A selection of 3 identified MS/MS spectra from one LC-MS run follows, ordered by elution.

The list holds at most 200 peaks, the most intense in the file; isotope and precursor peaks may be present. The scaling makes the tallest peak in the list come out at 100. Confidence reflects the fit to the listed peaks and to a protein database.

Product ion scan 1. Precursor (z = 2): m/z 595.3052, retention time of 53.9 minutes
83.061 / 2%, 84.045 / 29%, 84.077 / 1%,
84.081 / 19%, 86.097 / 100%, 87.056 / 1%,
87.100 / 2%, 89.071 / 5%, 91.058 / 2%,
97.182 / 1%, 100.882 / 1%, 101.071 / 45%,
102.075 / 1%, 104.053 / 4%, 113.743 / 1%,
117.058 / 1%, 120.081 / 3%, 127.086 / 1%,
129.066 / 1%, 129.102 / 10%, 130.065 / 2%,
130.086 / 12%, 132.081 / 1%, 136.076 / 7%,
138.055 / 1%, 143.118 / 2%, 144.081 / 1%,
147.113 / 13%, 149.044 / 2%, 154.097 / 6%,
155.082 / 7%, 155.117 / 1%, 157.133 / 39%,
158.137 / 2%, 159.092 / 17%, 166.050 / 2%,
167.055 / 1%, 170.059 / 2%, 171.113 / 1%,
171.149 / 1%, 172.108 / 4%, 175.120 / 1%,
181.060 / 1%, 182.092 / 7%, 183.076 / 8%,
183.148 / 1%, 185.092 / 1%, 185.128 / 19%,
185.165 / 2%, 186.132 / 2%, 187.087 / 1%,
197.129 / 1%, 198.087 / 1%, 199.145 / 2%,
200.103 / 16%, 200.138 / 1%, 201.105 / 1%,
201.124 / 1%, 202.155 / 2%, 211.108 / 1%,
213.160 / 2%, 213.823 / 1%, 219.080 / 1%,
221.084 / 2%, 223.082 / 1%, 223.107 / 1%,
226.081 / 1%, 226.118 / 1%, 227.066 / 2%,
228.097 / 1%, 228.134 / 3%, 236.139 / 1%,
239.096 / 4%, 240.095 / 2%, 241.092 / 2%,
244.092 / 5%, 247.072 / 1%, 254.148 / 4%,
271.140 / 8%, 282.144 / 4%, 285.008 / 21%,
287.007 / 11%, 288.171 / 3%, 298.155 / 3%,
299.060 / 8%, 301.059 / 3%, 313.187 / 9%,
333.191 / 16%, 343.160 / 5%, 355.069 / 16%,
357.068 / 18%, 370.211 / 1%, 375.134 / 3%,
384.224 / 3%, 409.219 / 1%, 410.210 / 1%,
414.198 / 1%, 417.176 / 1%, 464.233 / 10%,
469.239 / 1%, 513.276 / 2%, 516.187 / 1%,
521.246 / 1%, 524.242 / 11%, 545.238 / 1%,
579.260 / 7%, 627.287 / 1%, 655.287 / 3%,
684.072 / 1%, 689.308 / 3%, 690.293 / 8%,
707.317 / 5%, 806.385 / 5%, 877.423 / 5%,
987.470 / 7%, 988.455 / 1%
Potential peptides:
1. IAQAVQDMWK, high, 99%
Intensity explained: 67%
Fragment ions:
ion	m/z
imm(Q-NH3)	84.05
imm(K-NH3)	84.08
imm(L/I)	86.10
imm(L/I) iso1	87.10
imm(Q)	101.07
imm(Q) iso1	102.08
imm(M)	104.05
y1-H2O	129.10
y1-NH3	130.09
int. AV-CO	143.12
y1	147.11
a2	157.13
a2 iso1	158.14
imm(W)	159.09
int. AV	171.11
int. AQ-CO	172.11
b2	185.13
b2 iso1	186.13
int. AQ	200.10
int. VQ-CO	200.14
int. AQ iso1	201.11
int. VQ	228.13
int. QD	244.09
int. AQA	271.14
b3	313.19
y2	333.19
int. VQD	343.16
int. AQAV	370.21
int. QDM	375.13
b4	384.22
int. AVQD	414.20
y3	464.23
y4	579.26
y5-H2O	689.31
y5-NH3	690.29
y5	707.32
y6	806.39
y7	877.42
y8-H2O	987.47
y8-NH3	988.46

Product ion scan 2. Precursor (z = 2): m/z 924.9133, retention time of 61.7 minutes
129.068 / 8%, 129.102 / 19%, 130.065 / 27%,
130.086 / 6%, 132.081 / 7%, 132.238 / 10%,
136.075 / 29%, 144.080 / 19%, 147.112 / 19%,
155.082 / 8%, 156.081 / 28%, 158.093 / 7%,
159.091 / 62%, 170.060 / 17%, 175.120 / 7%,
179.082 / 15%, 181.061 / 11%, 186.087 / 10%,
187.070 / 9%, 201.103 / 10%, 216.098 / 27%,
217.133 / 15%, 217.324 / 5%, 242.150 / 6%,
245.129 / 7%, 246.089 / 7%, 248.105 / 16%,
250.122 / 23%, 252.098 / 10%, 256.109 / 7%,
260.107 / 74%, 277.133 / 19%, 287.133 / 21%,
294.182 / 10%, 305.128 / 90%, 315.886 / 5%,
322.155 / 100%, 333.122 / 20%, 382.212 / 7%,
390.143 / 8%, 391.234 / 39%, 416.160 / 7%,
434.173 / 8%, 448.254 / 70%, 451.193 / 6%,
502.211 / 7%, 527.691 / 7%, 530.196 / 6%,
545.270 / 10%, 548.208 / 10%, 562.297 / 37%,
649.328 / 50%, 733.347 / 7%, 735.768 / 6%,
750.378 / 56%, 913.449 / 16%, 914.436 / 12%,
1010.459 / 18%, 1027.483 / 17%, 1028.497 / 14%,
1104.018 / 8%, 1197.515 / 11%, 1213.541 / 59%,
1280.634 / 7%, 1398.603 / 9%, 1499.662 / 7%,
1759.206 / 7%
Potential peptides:
1. WYTNAGENYTSNGPFK, high, 99%
Intensity explained: 58%
Fragment ions:
ion	m/z
y1-H2O	129.10
y1-NH3	130.09
imm(Y)	136.08
y1	147.11
int. GP	155.08
int. NA-CO	158.09
imm(W)	159.09
int. NA	186.09
int. GE	187.07
int. TN	216.10
int. PF-CO	217.13
int. PF	245.13
int. TNA	287.13
y2	294.18
a2	322.16
y3	391.23
y4	448.25
b3	451.19
y5-NH3	545.27
b4-NH3	548.21
y5	562.30
y6	649.33
y7-NH3	733.35
y7	750.38
y8	913.45
y9-NH3	1010.46
y9	1027.48
y11	1213.54
y13	1398.60
y14	1499.66

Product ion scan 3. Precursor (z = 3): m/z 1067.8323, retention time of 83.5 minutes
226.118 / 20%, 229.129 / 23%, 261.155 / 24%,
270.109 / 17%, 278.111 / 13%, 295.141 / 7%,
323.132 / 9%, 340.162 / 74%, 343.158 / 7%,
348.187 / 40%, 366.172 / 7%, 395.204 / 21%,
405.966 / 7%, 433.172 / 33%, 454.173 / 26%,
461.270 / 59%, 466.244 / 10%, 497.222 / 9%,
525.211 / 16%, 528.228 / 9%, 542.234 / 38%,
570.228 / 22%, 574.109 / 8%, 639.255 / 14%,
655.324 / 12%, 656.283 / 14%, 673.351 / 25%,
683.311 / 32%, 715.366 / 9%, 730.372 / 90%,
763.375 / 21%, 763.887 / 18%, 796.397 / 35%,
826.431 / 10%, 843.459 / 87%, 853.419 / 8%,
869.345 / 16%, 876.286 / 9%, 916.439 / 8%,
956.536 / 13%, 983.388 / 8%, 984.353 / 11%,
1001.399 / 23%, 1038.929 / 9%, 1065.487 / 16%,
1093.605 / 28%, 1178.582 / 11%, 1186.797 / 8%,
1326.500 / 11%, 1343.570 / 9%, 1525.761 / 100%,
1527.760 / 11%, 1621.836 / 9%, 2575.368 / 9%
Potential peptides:
1. GIPGGQMANTEDVENYPGYDHILGPDLSNK, fairly high, 90%
Intensity explained: 62%
Fragment ions:
ion	m/z
y2	261.16
int. GPD	270.11
int. NY	278.11
int. PGGQ	340.16
int. VEN	343.16
y3	348.19
int. PGYD	433.17
y4	461.27
int. PGGQMA	542.23
int. PGYDH	570.23
y6	673.35
int. PGYDHI	683.31
y7	730.37
y14++	763.38
y8-NH3	826.43
y8	843.46
y9	956.54
y10	1093.61
y14	1525.76

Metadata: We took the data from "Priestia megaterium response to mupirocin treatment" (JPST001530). Sample: Priestia megaterium NBRC 15308 = ATCC 14581. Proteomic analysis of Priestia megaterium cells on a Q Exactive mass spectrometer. Sample conditions: strain: NBRC 15308 (ATCC 14581). Peptides were produced with trypsin as the protease. The instrument used was Q Exactive.